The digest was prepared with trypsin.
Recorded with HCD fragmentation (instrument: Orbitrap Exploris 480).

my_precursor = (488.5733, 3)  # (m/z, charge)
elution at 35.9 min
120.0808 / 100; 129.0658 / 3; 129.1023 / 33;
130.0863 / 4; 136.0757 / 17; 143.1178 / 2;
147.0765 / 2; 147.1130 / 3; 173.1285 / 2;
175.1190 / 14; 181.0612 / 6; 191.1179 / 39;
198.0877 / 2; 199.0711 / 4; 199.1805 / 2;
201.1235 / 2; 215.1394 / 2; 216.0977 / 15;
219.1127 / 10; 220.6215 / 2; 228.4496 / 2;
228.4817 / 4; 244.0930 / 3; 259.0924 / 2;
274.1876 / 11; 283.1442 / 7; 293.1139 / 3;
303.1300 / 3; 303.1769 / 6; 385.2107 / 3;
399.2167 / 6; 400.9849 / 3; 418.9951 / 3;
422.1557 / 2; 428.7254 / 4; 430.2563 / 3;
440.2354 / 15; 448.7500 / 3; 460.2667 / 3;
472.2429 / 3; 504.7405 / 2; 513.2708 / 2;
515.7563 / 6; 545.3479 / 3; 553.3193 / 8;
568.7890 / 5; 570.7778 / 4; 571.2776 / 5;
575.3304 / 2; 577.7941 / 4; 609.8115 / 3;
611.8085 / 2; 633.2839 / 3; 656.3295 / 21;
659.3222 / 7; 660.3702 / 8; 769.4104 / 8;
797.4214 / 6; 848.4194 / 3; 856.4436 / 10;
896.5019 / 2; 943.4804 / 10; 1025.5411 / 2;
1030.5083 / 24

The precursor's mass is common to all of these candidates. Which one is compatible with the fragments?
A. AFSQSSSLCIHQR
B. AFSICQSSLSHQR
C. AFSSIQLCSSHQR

A (AFSQSSSLCIHQR). b and y ions matched to peaks: 15 for A, 5 for B and 5 for C.

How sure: 99%
Explained peaks:
* 175.1190 = y(1)
* 303.1769 = y(2)
* 440.2354 = y(3)
* 220.6215 = y(3)^2
* 553.3193 = y(4)
* 656.3295 = y(5)
* 769.4104 = y(6)
* 385.2107 = y(6)^2
* 856.4436 = y(7)
* 428.7254 = y(7)^2
* 943.4804 = y(8)
* 472.2429 = y(8)^2
* 1030.5083 = y(9)
* 515.7563 = y(9)^2
* 219.1127 = b(2)
* 570.7778 = y(10)-H2O^2
* 571.2776 = y(10)-NH3^2
* 191.1179 = a(2)
* 173.1285 = internal SL-CO
* 198.0877 = internal SQ-H2O
* 201.1235 = internal SL
* 216.0977 = internal SQ
* 303.1300 = internal SQS
* 120.0808 = Imm-F